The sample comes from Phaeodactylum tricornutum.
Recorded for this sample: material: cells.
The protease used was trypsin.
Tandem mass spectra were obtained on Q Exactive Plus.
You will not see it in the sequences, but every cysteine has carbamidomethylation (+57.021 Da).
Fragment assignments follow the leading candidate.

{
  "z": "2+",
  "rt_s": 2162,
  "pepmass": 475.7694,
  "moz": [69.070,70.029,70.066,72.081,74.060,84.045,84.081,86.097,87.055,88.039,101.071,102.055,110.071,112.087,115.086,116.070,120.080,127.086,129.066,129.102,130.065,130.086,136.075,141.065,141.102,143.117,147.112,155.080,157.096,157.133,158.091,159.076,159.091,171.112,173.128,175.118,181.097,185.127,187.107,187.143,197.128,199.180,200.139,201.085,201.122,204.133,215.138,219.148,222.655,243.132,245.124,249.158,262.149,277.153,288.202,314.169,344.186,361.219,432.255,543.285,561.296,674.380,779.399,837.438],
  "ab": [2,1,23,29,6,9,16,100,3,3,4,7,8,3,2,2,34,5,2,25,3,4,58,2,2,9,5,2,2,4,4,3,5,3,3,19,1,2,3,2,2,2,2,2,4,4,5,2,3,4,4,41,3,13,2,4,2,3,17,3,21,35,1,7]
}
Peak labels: 72.081 immonium V | 84.045 immonium E-H2O | 86.097 immonium L/I | 102.055 immonium E | 112.087 immonium R-NH3 | 136.075 immonium Y | 143.117 int AV-CO | 158.091 y1-NH3 | 171.112 int AV | 175.118 y1 | 187.107 int VS | 201.085 int EA | 215.138 int LE-CO | 243.132 int LE | 245.124 y2-NH3 | 249.158 a2 | 262.149 y2 | 277.153 b2 | 314.169 int LEA | 361.219 y3 | 432.255 y4 | 543.285 y5-H2O | 561.296 y5 | 674.380 y6 | 837.438 y7
Putative peptide: LYLEAVSR (99%)
Calculated mass: 949.5233 Da
Precursor error: +1.0 ppm
Matched intensity: 67%
Bonds covered: 7 of 7
Species: Phaeodactylum tricornutum
Precursor neutral mass: 949.524 Da
Residues whose order the peaks leave open: none